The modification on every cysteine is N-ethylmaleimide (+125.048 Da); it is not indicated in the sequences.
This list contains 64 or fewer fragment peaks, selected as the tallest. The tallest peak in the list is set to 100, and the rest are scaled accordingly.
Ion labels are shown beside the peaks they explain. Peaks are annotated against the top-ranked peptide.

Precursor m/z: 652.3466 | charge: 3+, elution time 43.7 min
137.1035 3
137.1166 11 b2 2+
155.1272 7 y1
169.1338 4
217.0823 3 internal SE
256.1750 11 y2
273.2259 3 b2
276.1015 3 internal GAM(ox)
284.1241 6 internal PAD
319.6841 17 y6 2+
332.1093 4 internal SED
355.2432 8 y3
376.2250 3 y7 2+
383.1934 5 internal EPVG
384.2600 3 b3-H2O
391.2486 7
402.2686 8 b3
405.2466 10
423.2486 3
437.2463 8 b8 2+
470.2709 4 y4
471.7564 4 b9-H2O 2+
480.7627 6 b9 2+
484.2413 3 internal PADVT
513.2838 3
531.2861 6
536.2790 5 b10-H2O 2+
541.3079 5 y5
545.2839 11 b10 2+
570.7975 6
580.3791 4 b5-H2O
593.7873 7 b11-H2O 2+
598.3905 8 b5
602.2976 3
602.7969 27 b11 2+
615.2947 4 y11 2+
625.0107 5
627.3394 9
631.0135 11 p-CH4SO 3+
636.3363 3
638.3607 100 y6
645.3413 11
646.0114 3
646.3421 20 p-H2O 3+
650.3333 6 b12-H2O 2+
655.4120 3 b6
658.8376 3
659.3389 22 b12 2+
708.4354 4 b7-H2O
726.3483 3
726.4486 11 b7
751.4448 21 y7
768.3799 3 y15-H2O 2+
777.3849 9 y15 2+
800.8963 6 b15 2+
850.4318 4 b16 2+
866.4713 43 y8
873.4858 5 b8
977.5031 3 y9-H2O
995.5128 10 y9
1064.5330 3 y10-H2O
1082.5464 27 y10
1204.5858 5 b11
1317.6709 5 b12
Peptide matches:
- K(+8)K(+8)EPVGAM(ox)SEDLPADVTK(+8) - near certain
Molecular formula: C64[13C]18H139N15[15N]6O30S
Precursor error: +1.9 ppm
Explained intensity: 86%
Bond coverage: 15 of 17
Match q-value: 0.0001
Stretches of unproven order: P4-V5

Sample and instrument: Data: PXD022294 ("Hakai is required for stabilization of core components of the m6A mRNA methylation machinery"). Species of origin: Drosophila melanogaster. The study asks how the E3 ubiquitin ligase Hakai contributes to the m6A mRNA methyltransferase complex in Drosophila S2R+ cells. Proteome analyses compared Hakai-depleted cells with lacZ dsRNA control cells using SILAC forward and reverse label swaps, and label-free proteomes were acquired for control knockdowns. Sample conditions: strain: S2R+; material: cells; silac mix: Hakai knockdown (heavy) vs lacZ control knockdown (light), forward. Digested with trypsin. The peptide ions were fragmented by HCD; the mass spectrometer was Q Exactive Plus.